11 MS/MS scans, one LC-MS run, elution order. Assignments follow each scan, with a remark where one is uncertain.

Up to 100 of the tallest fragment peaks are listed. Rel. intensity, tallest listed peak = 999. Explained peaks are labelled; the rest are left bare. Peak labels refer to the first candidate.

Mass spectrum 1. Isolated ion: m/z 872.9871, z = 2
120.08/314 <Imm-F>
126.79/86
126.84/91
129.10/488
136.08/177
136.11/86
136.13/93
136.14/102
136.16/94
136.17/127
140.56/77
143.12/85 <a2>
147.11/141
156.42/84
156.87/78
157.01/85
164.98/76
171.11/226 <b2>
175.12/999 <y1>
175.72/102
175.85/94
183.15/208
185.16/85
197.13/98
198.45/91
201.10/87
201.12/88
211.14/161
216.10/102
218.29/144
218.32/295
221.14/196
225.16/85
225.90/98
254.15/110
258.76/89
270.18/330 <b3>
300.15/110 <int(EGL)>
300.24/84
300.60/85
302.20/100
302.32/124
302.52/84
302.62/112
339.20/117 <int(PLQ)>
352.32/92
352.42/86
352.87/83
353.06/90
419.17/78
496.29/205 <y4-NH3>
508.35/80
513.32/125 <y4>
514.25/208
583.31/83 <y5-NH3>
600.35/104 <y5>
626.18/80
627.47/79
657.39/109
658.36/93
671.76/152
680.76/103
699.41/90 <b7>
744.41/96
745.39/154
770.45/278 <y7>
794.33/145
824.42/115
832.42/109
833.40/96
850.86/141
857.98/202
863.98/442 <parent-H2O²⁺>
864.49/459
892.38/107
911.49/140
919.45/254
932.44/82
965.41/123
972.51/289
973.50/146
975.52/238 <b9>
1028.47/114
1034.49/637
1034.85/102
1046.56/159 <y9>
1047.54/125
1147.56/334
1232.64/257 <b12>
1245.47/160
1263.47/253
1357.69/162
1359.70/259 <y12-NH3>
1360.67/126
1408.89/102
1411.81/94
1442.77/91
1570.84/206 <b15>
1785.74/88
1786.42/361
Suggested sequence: VAVVSSRFEGLSPLQR
Reliability: 0.90

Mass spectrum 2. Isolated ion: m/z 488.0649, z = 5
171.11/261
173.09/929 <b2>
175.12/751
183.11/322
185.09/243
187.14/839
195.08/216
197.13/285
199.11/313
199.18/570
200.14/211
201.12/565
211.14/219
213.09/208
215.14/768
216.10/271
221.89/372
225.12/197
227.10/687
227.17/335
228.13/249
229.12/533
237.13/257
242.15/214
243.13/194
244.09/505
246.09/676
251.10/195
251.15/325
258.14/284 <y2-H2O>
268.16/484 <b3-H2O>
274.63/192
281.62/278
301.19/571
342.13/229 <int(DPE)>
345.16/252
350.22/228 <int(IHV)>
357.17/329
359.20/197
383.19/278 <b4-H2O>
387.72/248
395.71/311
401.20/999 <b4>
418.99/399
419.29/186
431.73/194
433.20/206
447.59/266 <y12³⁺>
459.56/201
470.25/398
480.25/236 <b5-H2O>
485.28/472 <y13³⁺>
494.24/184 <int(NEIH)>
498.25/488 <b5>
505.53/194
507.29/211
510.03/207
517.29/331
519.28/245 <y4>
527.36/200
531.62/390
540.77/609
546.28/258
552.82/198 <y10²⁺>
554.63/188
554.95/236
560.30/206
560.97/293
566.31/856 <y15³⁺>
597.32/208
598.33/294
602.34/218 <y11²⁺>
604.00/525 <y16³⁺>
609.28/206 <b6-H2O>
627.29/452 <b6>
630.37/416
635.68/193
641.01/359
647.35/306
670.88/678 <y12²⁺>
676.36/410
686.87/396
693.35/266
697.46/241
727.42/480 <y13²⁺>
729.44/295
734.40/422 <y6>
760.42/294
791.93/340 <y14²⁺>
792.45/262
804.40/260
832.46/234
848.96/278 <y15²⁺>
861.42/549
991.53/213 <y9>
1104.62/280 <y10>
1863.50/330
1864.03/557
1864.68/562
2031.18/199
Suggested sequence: ATIDPELNEIHVLSGLSKDKEK
Reliability: 0.99

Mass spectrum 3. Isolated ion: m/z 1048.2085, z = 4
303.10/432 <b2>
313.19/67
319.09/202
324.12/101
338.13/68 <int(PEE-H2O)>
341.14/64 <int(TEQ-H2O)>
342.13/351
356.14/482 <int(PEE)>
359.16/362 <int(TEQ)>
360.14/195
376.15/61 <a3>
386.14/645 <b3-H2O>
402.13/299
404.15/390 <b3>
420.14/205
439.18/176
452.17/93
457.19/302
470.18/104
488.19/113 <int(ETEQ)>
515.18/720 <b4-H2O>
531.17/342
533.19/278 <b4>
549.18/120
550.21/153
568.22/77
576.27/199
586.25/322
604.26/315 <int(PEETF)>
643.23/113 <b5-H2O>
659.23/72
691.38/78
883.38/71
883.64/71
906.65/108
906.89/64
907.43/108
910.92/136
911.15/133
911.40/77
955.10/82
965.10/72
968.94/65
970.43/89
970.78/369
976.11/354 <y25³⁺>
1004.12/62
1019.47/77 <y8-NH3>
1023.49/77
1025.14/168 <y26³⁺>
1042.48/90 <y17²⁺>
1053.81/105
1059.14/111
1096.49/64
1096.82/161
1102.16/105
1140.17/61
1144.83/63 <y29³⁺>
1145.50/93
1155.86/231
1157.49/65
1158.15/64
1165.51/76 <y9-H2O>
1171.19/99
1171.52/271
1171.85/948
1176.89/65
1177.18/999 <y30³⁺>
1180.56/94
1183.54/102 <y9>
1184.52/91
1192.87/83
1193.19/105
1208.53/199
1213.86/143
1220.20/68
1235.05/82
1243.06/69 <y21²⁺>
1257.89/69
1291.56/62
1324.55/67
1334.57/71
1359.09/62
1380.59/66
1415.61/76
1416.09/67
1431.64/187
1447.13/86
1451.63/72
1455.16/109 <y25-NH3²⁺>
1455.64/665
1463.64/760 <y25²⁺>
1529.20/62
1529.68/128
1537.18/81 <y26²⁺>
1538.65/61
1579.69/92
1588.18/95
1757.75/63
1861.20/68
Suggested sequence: (ac)-METEQPEETFPNTETNGEFGKRPAEDM(ox)EEEQAFKR
Reliability: 0.75
Other contenders: (ac)-M(ox)ETEQPEETFPNTETNGEFGKRPAEDMEEEQAFKR (0.15)

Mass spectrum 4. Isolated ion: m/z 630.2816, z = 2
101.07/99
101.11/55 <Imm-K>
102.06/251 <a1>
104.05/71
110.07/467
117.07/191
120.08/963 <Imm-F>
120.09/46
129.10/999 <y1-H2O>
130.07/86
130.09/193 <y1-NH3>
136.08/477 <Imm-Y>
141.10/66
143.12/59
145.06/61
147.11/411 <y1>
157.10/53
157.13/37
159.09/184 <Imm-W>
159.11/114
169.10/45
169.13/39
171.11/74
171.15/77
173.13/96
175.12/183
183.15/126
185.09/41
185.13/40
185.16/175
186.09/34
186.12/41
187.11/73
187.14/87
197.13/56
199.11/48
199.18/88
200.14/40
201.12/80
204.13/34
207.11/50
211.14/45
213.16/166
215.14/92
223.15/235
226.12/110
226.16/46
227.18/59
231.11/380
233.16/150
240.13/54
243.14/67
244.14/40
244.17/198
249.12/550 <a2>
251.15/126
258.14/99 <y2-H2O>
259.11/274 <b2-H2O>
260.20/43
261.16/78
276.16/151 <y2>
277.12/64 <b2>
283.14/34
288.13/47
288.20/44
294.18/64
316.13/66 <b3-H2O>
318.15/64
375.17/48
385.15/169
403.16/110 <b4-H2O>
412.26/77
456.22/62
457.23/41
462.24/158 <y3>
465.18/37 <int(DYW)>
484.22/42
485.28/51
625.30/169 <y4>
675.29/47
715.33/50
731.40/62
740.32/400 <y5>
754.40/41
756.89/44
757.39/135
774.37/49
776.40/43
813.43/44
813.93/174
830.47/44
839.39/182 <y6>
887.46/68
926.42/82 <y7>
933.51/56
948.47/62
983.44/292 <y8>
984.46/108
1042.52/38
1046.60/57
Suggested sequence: EFGSVDYWEK
Reliability: 0.99

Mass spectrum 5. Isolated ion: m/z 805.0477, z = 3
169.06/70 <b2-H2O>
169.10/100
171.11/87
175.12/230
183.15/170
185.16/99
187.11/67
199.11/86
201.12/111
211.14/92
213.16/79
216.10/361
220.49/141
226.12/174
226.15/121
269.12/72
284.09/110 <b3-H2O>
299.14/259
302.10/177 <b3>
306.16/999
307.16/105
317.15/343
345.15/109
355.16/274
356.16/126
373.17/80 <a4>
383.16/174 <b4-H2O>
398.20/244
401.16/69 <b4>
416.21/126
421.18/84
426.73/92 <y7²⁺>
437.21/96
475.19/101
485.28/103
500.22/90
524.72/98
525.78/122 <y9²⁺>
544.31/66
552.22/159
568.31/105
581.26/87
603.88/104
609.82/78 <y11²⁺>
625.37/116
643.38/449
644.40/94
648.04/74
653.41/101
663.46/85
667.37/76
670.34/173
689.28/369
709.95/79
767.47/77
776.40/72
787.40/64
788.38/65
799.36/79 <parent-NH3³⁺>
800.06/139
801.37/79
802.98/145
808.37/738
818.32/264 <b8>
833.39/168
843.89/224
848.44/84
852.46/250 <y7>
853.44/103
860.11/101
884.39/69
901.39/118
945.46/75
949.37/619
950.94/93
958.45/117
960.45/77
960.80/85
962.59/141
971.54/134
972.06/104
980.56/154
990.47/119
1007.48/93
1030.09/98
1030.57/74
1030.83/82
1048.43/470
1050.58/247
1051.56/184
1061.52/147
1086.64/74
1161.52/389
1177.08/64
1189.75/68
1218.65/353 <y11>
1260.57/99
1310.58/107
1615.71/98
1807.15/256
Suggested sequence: EGDVLSNCEFTPAPTPQEHLTK
Reliability: 0.90
Likely also present: TNTVKVPKPIKVLDAPGGGSVLVMEHMDMR [z=4] - y1 175.12, b2 216.10, y2 306.16, b3 317.15, b4 416.21, y3 421.18, b5 544.31, y4 552.22, b6 643.38, y5 689.28, y7 949.37, y8 1048.43, y9 1161.52

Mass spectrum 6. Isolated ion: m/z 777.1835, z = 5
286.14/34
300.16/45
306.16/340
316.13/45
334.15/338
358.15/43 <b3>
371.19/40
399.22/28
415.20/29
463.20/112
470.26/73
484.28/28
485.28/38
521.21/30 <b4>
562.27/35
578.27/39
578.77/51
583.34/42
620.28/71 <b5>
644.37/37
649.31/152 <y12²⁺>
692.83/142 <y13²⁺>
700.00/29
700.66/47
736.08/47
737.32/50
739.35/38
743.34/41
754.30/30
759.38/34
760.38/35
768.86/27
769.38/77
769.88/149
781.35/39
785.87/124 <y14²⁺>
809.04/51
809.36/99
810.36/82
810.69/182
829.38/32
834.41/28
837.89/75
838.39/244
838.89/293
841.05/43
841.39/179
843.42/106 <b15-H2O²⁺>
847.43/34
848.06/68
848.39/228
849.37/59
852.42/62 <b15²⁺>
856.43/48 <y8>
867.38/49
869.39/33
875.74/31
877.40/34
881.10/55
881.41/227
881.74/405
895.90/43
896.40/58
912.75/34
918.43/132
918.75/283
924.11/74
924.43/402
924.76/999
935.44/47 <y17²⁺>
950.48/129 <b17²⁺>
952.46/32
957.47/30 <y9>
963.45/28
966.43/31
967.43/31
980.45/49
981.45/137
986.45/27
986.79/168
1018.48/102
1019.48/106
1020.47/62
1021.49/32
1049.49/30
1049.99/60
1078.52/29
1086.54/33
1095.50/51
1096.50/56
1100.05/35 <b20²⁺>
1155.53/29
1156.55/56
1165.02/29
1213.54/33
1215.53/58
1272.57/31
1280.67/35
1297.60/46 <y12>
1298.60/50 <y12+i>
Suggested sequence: GHYYVPLLRAEETSSPVIGELWSPDQTAEASHVSR
Reliability: 0.90
Likely also present: FWEVISDEHGIDPTGTYHGDSDLQLDR [z=4] - b2 334.15, b3 463.20, b4 562.27, y5 644.37, b7 877.40, y9 1018.48, y10 1155.53

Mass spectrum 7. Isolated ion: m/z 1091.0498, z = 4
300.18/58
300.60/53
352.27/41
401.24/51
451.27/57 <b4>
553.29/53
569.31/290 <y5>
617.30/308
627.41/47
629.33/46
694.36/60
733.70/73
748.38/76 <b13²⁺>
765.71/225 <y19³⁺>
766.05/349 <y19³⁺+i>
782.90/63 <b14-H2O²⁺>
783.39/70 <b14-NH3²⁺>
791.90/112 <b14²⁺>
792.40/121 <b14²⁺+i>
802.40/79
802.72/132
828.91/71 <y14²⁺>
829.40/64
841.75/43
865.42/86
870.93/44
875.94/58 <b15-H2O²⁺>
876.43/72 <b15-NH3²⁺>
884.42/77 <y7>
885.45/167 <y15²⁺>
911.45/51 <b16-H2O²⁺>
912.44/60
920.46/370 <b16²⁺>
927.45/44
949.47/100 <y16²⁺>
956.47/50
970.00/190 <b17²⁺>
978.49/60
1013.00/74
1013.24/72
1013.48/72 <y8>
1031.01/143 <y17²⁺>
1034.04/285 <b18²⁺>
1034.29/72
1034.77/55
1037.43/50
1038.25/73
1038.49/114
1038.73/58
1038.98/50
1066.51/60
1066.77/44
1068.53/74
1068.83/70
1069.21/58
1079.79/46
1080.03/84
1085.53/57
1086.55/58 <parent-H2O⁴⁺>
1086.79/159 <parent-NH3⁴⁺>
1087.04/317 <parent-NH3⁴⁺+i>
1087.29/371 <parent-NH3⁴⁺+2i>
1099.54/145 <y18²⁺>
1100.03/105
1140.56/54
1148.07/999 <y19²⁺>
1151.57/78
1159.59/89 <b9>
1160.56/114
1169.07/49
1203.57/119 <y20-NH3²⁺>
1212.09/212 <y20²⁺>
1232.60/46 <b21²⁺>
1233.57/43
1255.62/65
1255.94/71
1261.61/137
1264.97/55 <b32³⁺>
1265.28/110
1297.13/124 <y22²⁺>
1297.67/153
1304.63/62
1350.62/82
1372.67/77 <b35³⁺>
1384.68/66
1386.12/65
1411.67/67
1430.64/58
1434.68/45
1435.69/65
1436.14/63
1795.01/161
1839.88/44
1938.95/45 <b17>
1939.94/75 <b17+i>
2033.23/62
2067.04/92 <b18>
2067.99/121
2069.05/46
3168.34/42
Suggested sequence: VLTHFFEREPPAASWAVQPHYQLPTAFRAEWEPPEAR
Reliability: 0.90

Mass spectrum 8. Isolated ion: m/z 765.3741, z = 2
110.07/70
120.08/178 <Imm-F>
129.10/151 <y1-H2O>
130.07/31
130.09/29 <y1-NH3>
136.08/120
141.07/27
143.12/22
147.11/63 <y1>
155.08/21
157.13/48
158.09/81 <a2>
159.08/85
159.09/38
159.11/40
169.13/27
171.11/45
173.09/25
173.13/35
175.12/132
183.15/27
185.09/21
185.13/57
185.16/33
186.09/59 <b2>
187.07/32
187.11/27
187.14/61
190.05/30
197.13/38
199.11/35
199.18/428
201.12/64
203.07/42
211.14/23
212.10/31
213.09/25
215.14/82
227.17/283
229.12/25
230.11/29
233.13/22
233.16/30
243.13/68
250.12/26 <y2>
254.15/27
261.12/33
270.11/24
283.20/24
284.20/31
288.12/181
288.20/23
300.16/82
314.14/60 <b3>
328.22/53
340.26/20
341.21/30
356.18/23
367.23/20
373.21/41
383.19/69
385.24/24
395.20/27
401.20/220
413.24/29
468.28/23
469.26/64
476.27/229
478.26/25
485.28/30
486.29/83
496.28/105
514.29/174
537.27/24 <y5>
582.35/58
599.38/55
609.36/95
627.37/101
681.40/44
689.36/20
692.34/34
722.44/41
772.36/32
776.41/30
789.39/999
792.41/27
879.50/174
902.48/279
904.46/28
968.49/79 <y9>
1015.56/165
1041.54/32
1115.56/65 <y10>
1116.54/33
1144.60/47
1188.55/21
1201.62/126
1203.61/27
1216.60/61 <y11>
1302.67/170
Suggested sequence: NAQTFGFNLSSLCK
Reliability: 0.90
Likely also present: LLTGELLPTDGMIR [z=2] - y1 175.12, b2 227.17, y2 288.20, b3 328.22, b4 385.24, y4 476.27, b5 514.29, b6 627.37, y6 692.34, y7 789.39, y8 902.48, y9 1015.56, y10 1144.60, y11 1201.62, y12 1302.67

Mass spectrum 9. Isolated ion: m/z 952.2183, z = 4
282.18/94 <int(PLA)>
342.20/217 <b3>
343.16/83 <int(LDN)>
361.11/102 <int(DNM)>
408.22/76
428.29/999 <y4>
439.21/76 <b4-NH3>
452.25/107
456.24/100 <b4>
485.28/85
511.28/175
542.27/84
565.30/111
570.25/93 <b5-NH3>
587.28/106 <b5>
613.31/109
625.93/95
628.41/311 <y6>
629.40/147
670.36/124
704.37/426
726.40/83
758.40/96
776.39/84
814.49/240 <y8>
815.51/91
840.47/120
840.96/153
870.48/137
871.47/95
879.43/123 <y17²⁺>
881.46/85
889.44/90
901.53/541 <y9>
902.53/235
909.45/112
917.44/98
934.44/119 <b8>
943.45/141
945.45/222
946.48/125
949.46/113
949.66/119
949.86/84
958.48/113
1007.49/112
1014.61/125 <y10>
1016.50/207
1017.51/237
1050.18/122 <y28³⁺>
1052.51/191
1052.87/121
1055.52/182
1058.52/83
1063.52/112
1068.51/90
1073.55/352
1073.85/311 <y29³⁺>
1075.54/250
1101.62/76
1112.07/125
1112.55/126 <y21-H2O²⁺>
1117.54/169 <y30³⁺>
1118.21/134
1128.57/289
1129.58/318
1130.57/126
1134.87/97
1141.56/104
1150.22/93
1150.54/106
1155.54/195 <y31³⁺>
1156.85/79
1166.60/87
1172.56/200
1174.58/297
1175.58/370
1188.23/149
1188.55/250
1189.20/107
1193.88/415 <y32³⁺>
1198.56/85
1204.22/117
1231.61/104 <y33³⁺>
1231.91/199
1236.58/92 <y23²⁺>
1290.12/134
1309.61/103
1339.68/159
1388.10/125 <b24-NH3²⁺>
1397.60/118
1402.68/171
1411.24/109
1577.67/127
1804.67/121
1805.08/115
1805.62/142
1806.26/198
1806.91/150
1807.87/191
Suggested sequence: LLDNMAEFFRPTEQDLQHGNSM(ox)NSLSSVSLPLAK
Reliability: 0.90

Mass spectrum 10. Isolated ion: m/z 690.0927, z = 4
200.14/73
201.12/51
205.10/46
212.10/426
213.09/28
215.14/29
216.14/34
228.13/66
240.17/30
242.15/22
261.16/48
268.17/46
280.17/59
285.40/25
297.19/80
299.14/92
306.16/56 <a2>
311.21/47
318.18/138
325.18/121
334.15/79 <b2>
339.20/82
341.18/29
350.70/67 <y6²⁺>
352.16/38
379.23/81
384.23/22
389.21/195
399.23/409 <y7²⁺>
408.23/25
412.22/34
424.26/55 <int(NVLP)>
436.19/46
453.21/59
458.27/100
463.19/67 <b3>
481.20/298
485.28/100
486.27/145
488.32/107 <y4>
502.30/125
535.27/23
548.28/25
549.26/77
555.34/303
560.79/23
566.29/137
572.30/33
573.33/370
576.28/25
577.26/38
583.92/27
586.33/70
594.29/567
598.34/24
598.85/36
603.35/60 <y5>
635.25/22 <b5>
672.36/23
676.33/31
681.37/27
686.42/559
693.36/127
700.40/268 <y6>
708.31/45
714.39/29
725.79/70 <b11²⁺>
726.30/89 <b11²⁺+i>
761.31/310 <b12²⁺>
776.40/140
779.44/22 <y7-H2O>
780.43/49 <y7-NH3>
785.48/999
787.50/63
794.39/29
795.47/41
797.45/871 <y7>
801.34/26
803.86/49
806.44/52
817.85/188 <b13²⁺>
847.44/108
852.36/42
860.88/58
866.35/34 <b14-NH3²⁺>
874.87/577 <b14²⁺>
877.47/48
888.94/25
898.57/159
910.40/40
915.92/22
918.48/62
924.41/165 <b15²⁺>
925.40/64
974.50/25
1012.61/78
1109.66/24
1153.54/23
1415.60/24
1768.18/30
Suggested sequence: FWEGDFHRDMEALNVLPPDVLTR
Reliability: 0.99

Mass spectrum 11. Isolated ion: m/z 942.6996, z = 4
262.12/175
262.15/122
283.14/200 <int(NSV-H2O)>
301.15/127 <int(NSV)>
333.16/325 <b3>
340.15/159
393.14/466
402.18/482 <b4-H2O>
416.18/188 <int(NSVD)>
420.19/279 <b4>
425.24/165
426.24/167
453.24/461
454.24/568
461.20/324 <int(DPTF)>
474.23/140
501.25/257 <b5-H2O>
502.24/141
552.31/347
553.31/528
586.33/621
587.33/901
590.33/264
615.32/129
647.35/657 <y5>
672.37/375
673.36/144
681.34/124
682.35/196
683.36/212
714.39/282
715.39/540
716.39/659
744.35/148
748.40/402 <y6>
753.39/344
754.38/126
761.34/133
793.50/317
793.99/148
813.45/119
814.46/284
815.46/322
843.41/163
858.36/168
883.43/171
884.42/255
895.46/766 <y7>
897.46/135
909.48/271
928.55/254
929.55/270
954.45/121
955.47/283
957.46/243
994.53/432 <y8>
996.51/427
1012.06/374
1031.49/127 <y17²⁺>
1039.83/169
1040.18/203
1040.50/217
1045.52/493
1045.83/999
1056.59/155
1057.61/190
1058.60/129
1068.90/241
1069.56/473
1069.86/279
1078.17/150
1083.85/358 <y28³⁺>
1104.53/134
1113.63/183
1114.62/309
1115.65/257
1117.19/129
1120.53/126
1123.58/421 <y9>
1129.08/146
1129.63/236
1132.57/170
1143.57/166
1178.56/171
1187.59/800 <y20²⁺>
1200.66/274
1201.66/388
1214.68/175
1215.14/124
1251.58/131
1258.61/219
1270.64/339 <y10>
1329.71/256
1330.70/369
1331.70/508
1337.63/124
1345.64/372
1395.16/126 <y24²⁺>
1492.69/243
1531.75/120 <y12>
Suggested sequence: AFNSVDPTFDNSVPSKSEAKDNFFEVFTPVFER
Reliability: 0.90

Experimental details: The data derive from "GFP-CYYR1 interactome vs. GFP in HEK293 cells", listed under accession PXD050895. Organism(s): Homo sapiens. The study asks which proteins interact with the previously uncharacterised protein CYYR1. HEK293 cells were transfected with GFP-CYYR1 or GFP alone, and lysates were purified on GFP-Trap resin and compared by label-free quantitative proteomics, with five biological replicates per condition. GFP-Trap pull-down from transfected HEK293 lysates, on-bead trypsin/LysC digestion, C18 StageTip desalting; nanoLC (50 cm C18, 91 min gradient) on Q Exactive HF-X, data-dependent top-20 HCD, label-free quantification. Recorded for this sample: strain: HEK293; material: cell lysate; extract: GFP-Trap affinity pull-down. enzyme=trypsin. Data were collected with HCD fragmentation on Q Exactive HF-X.